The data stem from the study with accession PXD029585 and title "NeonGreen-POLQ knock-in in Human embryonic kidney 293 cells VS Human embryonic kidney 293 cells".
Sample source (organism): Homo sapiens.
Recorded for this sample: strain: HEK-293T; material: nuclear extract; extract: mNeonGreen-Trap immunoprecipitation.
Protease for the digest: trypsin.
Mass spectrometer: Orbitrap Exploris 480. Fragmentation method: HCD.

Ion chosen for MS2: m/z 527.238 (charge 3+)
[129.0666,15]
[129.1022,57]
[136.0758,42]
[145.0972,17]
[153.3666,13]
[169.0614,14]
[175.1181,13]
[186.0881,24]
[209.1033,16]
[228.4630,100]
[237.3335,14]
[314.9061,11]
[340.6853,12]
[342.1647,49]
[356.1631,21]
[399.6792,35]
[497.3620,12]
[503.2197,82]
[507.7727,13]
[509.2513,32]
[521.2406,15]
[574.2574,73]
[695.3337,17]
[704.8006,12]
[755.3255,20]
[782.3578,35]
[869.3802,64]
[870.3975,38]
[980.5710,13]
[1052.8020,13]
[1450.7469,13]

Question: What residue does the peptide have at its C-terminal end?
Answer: Arginine, symbol R.

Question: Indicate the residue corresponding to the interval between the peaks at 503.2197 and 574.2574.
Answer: The two peaks differ by 71.0377; this matches alanine (A), residue mass 71.0371.

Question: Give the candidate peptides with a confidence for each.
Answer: GRSSDAHSSWYNGR
Assignment confidence: confident
Alternatives: none in contention

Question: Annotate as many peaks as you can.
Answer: 136.0758 -> imm(Y), 175.1181 -> y1, 186.0881 -> b4-NH3++, 209.1033 -> int AH, 356.1631 -> b7++, 399.6792 -> b8++, 503.2197 -> b5, 509.2513 -> y4, 521.2406 -> prec-H2O+++, 574.2574 -> b6, 695.3337 -> y5, 782.3578 -> y6, 869.3802 -> y7

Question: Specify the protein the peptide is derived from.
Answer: RNA-binding motif protein, X-linked 2 (RBMX2, Q9Y388), residues 270 to 283.